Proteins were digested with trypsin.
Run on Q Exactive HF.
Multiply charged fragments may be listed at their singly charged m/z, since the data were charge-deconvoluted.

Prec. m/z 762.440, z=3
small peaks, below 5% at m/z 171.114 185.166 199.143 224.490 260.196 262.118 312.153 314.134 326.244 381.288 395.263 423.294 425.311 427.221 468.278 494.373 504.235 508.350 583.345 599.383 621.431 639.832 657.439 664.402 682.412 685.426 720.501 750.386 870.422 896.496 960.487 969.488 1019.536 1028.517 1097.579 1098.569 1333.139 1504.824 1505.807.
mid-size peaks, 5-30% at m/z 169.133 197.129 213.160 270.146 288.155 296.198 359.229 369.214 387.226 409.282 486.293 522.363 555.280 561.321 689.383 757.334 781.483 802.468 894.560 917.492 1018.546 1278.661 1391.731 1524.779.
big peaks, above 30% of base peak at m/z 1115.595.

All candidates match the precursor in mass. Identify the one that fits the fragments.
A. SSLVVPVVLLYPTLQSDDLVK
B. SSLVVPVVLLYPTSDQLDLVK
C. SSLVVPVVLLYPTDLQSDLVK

SSLVVPVVLLYPTDLQSDLVK (C).

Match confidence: 99%
Fragment assignments: 169.133 VP-28 internal | 185.166 LV-28 internal | 197.129 VP internal | 199.143 VV internal | 213.160 LV internal | 270.146 b3-18 | 288.155 b3 | 296.198 VVP internal | 314.134 PTD internal | 326.244 VLL internal | 359.229 a4 | 369.214 b4-18 | 387.226 b4 | 395.263 VVPV internal | 409.282 LVVP internal | 425.311 VVLL internal | 427.221 PTDL internal | 468.278 b5-18 | 486.293 b5 | 522.363 PVVLL internal | 555.280 PTDLQ internal | 561.321 y5 | 583.345 b6 | 639.832 y11^2+ | 664.402 b7-18 | 682.412 b7 | 685.426 PVVLLY internal | 689.383 y6 | 781.483 b8 | 802.468 y7 | 894.560 b9 | 917.492 y8 | 1018.546 y9 | 1097.579 y10-18 | 1098.569 y10-17 | 1115.595 y10 | 1278.661 y11 | 1391.731 y12 | 1504.824 y13